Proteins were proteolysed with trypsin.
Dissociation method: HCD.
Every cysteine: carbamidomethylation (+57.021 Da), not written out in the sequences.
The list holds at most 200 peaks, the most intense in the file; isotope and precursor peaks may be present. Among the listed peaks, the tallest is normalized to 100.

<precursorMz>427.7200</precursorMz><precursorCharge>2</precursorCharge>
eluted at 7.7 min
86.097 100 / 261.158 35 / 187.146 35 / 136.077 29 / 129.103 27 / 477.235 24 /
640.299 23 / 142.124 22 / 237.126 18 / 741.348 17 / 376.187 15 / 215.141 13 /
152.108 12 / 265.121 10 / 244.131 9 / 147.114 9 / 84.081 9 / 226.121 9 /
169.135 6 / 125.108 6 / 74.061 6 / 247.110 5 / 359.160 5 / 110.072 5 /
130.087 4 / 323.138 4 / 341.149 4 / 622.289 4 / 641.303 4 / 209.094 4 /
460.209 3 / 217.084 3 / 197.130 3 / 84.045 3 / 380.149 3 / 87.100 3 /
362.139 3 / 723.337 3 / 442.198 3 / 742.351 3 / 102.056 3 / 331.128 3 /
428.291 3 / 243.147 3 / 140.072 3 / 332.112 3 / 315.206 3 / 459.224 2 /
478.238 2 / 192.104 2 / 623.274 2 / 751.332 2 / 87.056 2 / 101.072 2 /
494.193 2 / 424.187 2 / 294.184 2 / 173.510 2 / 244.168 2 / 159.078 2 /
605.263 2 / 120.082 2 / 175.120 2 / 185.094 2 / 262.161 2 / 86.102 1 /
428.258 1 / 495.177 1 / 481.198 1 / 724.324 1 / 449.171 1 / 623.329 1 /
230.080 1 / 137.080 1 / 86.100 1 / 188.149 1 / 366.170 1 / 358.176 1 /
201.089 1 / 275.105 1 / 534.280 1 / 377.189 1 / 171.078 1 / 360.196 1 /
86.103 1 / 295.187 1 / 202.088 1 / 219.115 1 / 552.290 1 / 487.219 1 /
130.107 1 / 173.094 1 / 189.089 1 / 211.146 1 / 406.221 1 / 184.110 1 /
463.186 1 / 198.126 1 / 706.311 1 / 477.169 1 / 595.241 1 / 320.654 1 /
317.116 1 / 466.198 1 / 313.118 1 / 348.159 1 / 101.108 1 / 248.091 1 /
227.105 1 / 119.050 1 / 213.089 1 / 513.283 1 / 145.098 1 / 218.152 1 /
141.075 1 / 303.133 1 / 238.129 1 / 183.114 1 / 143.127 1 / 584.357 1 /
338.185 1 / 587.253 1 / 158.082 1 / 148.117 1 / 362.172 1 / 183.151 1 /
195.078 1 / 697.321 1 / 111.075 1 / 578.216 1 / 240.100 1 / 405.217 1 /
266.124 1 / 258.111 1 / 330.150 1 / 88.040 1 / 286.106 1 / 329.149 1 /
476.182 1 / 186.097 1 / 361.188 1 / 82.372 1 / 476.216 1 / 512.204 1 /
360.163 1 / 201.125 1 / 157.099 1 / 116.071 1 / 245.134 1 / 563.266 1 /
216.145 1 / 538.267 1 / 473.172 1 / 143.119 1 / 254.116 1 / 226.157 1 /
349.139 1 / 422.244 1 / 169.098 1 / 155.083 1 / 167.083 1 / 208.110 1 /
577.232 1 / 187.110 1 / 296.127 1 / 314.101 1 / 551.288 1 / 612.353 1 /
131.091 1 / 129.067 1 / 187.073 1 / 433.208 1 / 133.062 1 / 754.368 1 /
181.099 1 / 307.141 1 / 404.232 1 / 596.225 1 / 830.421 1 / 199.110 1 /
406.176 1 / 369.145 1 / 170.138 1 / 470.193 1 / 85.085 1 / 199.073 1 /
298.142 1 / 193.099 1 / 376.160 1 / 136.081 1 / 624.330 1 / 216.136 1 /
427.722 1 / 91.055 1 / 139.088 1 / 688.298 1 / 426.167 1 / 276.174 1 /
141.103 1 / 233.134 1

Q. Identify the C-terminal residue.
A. Lysine, symbol K.

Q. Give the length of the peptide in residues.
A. 7 residues.

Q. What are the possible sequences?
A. LTYTDNK
P(correct): 99%

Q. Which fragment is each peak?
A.
y1 147.114
y2 261.158
y3 376.187
y4 477.235
y5 640.299
y5++ 320.654
y6 741.348
b2 215.141
y1-H2O 129.103
y1-NH3 130.087
y2-H2O 243.147
y2-NH3 244.131
y3-H2O 358.176
y3-NH3 359.160
y4-H2O 459.224
y4-NH3 460.209
y5-H2O 622.289
y5-NH3 623.274
y6-H2O 723.337
y6-NH3 724.324
y6-H2O++ 362.172
b2-H2O 197.130
b3-H2O 360.196
a2 187.146
precursor++ 427.722
int TD-CO 189.089
int TD-H2O 199.073
int TD 217.084
int DN 230.080
int TY-CO 237.126
int TY-H2O 247.110
int TY 265.121
int TDN-H2O 313.118
int TDN 331.128
int TYT-H2O 348.159
int YTD-H2O 362.139
int TYT 366.170
int YTD 380.149
int TYTD 481.198
int YTDN 494.193
immonium T 74.061
immonium K-NH3 84.081
immonium L/I 86.097
immonium N 87.056
immonium D 88.040
immonium K 101.108
immonium Y 136.077
immonium K-NH3 13C 85.085
y1-H2O 13C 130.107
y1-NH3 13C 131.091
immonium Y 13C 137.080
y1 13C 148.117
a2 13C 188.149
b2 13C 216.145
int TY-CO 13C 238.129
y2-NH3 13C 245.134
y2 13C 262.161
int TY 13C 266.124
y3-NH3 13C 360.163
y3 13C 377.189
y4 13C 478.238
y5 13C 641.303
y6 13C 742.351